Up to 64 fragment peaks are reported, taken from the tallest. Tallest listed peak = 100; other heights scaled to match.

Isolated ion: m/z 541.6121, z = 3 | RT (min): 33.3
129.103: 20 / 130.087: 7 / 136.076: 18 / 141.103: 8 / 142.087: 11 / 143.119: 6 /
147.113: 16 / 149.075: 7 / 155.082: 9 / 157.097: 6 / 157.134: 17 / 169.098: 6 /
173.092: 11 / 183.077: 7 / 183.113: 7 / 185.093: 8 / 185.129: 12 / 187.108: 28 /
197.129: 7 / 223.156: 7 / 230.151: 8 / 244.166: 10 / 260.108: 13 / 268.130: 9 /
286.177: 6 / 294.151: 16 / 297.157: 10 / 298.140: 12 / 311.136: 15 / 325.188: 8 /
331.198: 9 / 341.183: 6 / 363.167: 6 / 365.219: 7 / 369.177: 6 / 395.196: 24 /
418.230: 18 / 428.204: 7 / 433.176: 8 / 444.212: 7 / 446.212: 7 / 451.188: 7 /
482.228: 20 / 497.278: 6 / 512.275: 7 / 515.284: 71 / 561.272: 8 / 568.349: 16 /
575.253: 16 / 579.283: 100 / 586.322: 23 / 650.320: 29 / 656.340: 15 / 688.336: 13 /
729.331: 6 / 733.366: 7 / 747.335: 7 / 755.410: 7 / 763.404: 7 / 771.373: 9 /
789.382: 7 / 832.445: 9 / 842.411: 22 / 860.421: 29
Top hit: MQK(+58.01)EITALAPSTM(+15.99)K - medium, 75%
Measured neutral mass: 1621.814 Da
Peak identities: {"129.10": "y1-H2O", "130.09": "y1-NH3", "141.10": "int. AP-CO", "147.11": "y1", "155.08": "int. TA-H2O", "157.10": "int. PS-CO", "157.13": "int. AL-CO", "169.10": "int. AP", "173.09": "int. TA", "185.09": "int. PS", "185.13": "int. AL", "230.15": "y2-CH4SO", "260.11": "b2", "286.18": "int. ITA", "294.15": "y2", "331.20": "y3-CH4SO", "395.20": "y3", "418.23": "y4-CH4SO", "433.18": "int. PSTM(+15.99)", "444.21": "int. QK(+58.01)E", "446.21": "b3", "482.23": "y4", "515.28": "y5-CH4SO", "561.27": "y5-H2O", "575.25": "b4", "579.28": "y5", "586.32": "y6-CH4SO", "650.32": "y6", "656.34": "b12-H2O(2+)", "688.34": "b5", "763.40": "y7", "771.37": "b6-H2O", "789.38": "b6", "842.41": "b7-H2O", "860.42": "b7"}

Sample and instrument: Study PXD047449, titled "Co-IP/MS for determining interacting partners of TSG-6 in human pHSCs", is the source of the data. The origin of the sample is Homo sapiens. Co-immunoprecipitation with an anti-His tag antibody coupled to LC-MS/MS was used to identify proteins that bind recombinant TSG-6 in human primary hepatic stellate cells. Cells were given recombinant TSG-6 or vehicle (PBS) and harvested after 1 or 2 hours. The sample: material: primary hepatic stellate cells; treatment: recombinant His-tagged TSG-6; time: 2 h; extract: anti-His tag co-immunoprecipitation. The enzyme used for digestion was trypsin. MS instrument: Orbitrap Fusion | fragmentation: HCD.